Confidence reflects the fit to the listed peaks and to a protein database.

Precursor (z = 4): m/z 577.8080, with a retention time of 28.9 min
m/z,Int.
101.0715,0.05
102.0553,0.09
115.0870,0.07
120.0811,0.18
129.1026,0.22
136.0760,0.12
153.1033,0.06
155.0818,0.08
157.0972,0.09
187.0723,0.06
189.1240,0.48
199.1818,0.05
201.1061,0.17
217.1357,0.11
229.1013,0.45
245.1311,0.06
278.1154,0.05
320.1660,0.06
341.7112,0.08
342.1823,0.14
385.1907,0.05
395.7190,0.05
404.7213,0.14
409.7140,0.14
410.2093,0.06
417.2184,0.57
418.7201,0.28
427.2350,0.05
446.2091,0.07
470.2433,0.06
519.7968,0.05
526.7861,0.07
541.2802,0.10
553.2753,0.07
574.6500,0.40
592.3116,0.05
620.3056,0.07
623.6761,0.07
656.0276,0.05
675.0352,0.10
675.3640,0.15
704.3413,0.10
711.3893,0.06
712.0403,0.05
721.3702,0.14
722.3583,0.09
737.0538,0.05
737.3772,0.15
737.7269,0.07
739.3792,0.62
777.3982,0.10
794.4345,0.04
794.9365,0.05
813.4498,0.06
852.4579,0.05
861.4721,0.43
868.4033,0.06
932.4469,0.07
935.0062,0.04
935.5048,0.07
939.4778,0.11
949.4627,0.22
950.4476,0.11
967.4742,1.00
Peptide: VGEGPFPTELKDALGDHIRTR
Confidence in the match: fairly high, 90%
Other candidates: none
Modified residues: none
Chemical formula: C101H162N30O32
Calculated monoisotopic mass: 2307.1971 Da
Error: +2.5 ppm
Share of listed intensity explained: 26%
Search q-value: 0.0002
Protein: Adenylosuccinate synthetase (purA, A0A1M6D4E7)
Residues: 272-292
Assigned peaks:
mz,ion
341.7112,y5²⁺
519.7968,y9²⁺
861.4721,y15²⁺
574.6500,y15³⁺
935.0062,y16²⁺
623.6761,y16³⁺
656.0276,y17³⁺
675.0352,y18³⁺
737.0538,y20³⁺
157.0972,b2
712.0403,b20³⁺
852.4579,y15-H2O²⁺
129.1026,a2
342.1823,int. PFP
102.0553,E immonium
120.0811,F immonium
675.3640,y18³⁺+i
935.5048,y16²⁺+i

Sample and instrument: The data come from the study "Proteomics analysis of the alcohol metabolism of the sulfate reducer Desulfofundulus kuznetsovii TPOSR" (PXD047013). This sample is of Desulfofundulus sp. TPOSR origin. The peptides come from proteins digested with trypsin. The fragmentation method was HCD, and the measurements were made on Orbitrap Exploris 480.